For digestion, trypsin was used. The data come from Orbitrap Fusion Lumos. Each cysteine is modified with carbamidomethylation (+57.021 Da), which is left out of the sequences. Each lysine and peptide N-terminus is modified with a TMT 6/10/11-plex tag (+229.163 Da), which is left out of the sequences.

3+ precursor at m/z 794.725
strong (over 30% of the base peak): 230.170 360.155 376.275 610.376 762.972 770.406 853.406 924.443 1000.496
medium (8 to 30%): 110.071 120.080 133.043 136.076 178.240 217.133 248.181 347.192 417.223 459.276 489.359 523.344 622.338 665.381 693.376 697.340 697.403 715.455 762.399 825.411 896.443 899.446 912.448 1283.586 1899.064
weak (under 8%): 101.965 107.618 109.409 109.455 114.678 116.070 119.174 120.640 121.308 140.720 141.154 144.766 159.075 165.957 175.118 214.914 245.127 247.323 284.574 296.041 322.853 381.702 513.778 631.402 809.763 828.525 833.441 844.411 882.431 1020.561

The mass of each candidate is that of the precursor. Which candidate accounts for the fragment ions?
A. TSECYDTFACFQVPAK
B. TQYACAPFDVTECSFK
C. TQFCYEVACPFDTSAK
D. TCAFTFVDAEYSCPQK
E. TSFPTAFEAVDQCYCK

B
Matched b and y ion counts: 1 for A, 12 for B, 2 for C, 1 for D and 1 for E.

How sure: high
Marked peaks: y(1)+ (376.28) | y(2)+ (523.34) | y(3)+ (610.38) | y(4)+ (770.41) | y(5)+ (899.45) | y(6)+ (1000.50) | b(2)+ (459.28) | b(3)+ (622.34) | b(4)+ (693.38) | b(5)+ (853.41) | b(6)+ (924.44) | b(9)+ (1283.59) | a(4)+ (665.38) | a(5)+ (825.41) | a(6)+ (896.44) | int. PF-CO (217.13) | int. PF (245.13) | int. PFD (360.16) | immonium F (120.08) | immonium C(cam) (133.04) | immonium Y (136.08) | whole tag (230.17)